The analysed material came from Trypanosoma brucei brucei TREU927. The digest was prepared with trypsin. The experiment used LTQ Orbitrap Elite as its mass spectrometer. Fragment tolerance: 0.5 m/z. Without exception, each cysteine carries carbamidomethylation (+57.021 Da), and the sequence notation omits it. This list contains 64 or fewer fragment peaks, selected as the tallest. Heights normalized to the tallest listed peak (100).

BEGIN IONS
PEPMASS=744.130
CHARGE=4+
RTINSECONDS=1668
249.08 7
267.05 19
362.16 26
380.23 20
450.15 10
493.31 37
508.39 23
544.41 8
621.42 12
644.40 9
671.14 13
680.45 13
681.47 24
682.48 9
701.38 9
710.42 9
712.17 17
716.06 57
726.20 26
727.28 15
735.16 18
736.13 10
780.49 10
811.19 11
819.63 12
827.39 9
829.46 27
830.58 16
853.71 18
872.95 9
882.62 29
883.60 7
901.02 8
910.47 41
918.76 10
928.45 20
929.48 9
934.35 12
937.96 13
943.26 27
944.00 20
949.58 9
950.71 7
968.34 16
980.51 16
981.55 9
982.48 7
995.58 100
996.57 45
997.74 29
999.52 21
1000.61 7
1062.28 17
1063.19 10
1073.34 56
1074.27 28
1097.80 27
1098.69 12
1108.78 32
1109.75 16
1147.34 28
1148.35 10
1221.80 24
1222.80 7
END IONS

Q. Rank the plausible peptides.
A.
  GRDDVTGQPLVQRPEDTEEAVHQGLVK [0.99]

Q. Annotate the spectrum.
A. [(544.41, "y5+"), (644.40, "b6+"), (681.47, "y6+"), (682.48, "y6+ iso1"), (701.38, "b7+"), (712.17, "b13++"), (716.06, "y19+++"), (780.49, "y7+"), (829.46, "b8+"), (830.58, "b8+ iso1"), (882.62, "b16++ or y24+++"), (910.47, "b25+++"), (918.76, "y16++"), (968.34, "y17++"), (980.51, "y9+"), (981.55, "y9+ iso1"), (1062.28, "b19++"), (1073.34, "y19++"), (1097.80, "b20++"), (1147.34, "b21++")]

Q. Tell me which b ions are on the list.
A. b6, b7, b8, b13, b19, b20, b21 and b25.